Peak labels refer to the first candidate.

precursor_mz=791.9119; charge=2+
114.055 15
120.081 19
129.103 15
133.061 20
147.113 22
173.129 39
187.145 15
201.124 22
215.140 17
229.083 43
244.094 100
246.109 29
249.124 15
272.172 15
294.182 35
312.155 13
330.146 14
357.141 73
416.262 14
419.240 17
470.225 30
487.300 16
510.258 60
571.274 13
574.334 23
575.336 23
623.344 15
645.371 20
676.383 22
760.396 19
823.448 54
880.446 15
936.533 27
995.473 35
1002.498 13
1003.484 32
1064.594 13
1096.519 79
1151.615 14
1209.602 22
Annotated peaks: 272.17 y2 +PR; 419.24 y3 +F; 575.34 y5 +GV; 676.38 y6 +T; 823.45 y7 +F; 936.53 y8 +I; 1064.59 y9 +Q; 1151.62 y10 +S; 201.12 b2 +SL; 173.13 a2; 120.08 F immonium
Proposed sequence: SLGSSSQIFTGVFPR
P(correct): 99%
Calculated mass: 1581.8151 Da; Precursor mass error: -3.7 ppm; Explained intensity: 24%; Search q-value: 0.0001; Residues the ladder does not order: S1-L2, G3-S5, G11-V12, P14-R15

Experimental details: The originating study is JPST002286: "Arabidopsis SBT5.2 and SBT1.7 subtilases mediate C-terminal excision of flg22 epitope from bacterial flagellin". Sample conditions: organism: Arabidopsis thaliana; strain: Columbia; material: submerged culture medium; genotype: wild type; medium: B5 liquid medium with 1% sucrose; extract: Lys-C/trypsin digest. Proteins were subjected to digestion with trypsin. Instrument used: Q Exactive. Fragmentation used: HCD.